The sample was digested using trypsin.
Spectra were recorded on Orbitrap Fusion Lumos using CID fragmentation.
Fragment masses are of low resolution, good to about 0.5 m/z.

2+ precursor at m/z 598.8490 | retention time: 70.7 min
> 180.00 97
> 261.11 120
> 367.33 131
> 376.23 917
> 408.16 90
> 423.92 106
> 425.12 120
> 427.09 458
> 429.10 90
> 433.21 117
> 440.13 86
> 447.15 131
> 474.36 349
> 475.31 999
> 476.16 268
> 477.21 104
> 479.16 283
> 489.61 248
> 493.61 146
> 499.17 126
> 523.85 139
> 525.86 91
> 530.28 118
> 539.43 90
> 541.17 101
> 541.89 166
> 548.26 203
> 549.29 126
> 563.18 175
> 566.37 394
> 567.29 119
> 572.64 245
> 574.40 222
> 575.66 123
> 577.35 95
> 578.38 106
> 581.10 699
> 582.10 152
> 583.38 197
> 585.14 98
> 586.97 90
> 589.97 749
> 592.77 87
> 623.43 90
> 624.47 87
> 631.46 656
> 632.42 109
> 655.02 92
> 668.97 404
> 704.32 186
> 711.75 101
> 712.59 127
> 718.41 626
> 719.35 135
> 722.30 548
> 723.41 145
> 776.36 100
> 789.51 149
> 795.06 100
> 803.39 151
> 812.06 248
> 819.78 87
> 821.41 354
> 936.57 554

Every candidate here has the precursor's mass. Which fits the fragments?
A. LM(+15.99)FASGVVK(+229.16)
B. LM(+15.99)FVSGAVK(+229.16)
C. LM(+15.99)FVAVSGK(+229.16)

Candidate A: LM(+15.99)FASGVVK(+229.16). Matches among the b and y ions: 15 for A, 9 for B and 9 for C.

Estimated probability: 99%
Ion assignments:
ion	m/z
b2	261.11
y1	376.23
b3	408.16
y2	475.31
y2 iso1	476.16
b4	479.16
b5-H2O	548.26
b5	566.37
b5 iso1	567.29
y3	574.40
precursor-H2O++	589.97
y4	631.46
y4 iso1	632.42
b7-H2O	704.32
y5	718.41
y5 iso1	719.35
b7	722.30
b7 iso1	723.41
y6	789.51
b8-H2O	803.39
b8	821.41
y7	936.57